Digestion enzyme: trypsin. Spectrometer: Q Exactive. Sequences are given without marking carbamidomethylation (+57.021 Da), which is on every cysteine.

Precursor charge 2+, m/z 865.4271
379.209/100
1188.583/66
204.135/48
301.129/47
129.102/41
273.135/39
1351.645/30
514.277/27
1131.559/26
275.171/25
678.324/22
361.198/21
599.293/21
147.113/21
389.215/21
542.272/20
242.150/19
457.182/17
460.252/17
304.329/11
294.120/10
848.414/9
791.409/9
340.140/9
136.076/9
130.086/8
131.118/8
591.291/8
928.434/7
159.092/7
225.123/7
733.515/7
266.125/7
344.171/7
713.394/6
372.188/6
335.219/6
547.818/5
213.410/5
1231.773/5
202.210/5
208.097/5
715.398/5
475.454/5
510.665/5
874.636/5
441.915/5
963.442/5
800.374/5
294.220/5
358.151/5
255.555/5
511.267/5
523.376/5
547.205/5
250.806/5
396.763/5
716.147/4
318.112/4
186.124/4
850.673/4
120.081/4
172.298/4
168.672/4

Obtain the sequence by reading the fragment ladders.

The precursor m/z of 865.4271 at charge 2+ translates to a neutral mass of 1728.840 Da.

The y series goes from the C-terminus, and its starting value is water plus a proton (19.018):
y1 147.113: +128.095 = K
y2 204.135: +57.022 = G
y3 275.171: +71.036 = A
y4 389.215: +114.044 = N
y5 460.252: +71.037 = A
y6 591.291: +131.039 = M
y7 678.324: +87.033 = S
y8 791.409: +113.085 = L/I
y? 1131.559: +340.150 = unidentified residues
y? 1188.583: +57.024 = G
y? 1351.645: +163.062 = Y
Delta (MH+ - last y): 378.20 = unidentified residues

Here is the b series, read from the N-terminus and starting from a proton (1.007):
b2 242.150: +241.143 = possibly L/I + Q (order not shown)
b3 379.209: +137.059 = H
b4 542.272: +163.063 = Y
b5 599.293: +57.021 = G

Combined: [gap 241.143]HYG[gap 340.150]LSMANAGK. These steps give only the mass of each gap. I and L are not distinguished.

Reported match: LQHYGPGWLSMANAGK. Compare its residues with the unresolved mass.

LQ accounts for the 241.143 gap (calc. 241.143).
PGW accounts for the 340.150 gap (calc. 340.154).
Peptide mass: 1728.841 Da (calculated).

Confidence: firm
Labelled peaks: y1 147.113, y2 204.135, y3 275.171, y4 389.215, y5 460.252, y6 591.291, y7 678.324, y8 791.409, y11 1131.559, y12 1188.583, y13 1351.645, b2 242.150, b3 379.209, b4 542.272, b5 599.293, y1-H2O 129.102, y1-NH3 130.086, y2-H2O 186.124, y4-NH3 372.188, y15-NH3++ 800.374, b2-NH3 225.123, b3-H2O 361.198, a4 514.277, internal QH 266.125, internal HY-CO 273.135, internal HY 301.129, internal HYG 358.151, imm Y 136.076, imm W 159.092